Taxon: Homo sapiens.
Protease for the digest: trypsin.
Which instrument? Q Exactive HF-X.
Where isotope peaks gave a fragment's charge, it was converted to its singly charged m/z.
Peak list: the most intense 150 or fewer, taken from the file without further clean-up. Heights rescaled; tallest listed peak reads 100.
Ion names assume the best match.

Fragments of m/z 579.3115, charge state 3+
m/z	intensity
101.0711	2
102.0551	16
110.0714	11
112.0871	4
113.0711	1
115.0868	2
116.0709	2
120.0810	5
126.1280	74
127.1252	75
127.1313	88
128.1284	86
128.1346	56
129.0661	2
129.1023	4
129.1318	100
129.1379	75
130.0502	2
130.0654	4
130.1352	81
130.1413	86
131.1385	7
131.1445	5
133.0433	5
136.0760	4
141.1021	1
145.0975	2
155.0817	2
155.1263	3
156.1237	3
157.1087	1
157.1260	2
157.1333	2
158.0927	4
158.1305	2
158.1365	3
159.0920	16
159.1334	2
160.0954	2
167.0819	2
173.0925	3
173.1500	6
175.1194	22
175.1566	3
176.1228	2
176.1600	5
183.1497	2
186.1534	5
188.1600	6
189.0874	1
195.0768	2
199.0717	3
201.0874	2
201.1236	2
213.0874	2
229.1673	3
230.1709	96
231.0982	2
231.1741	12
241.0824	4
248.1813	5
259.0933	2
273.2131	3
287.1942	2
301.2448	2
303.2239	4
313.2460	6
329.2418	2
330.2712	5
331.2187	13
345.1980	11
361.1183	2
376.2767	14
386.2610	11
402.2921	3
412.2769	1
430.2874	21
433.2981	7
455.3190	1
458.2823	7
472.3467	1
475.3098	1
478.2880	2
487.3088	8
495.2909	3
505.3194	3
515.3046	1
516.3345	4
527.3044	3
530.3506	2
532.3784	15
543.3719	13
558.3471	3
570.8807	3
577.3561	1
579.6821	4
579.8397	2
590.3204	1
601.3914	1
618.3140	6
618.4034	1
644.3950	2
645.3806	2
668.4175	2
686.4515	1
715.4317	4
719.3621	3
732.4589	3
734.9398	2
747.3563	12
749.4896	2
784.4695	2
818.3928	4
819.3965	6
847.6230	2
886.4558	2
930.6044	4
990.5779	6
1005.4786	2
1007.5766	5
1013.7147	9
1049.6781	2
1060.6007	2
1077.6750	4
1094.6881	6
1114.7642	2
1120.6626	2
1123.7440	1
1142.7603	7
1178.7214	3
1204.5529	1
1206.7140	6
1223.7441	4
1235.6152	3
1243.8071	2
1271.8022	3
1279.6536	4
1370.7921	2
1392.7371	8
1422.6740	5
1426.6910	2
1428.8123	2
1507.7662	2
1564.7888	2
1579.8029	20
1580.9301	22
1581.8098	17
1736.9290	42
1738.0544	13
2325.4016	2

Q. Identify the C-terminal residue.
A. Arginine, R.

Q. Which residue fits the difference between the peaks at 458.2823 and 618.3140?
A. That is a gap of 160.0317, so it matches cysteine (C) with carbamidomethylation (residue mass 160.0306).

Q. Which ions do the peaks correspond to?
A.
129.1318 reporter
230.1709 tag ion
127.1313 reporter
130.1413 reporter
128.1284 reporter
130.1352 reporter
127.1252 reporter
129.1379 reporter
126.1280 reporter
128.1346 reporter
175.1194 y1
430.2874 a2
159.0920 imm W
102.0551 imm E
532.3784 y2
747.3563 b4
231.1741 tag ion isotope
345.1980 b1
131.1385 reporter
458.2823 b2
618.3140 b3
131.1445 reporter
133.0433 imm C(cam)
715.4317 y4-NH3
818.3928 b5
112.0871 imm R-NH3
158.0927 y1-NH3
719.3621 a4
558.3471 int. AEK[+229.1629]
495.2909 y6 2+
732.4589 y4
160.0954 imm W isotope
644.3950 y3-NH3
176.1228 y1 isotope
361.1183 int. C[+57.0215]EA
1204.5529 b8
590.3204 a3
157.1087 y1-H2O

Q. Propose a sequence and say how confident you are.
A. [+229.1629]-DIC[+57.0215]EAWAEK[+229.1629]R (99%)

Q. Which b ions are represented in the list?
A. b1, b2, b3, b4, b5 and b8.

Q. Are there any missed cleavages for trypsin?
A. It contains 1, located after K9.

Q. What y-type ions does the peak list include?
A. y1, y2, y4 and y6.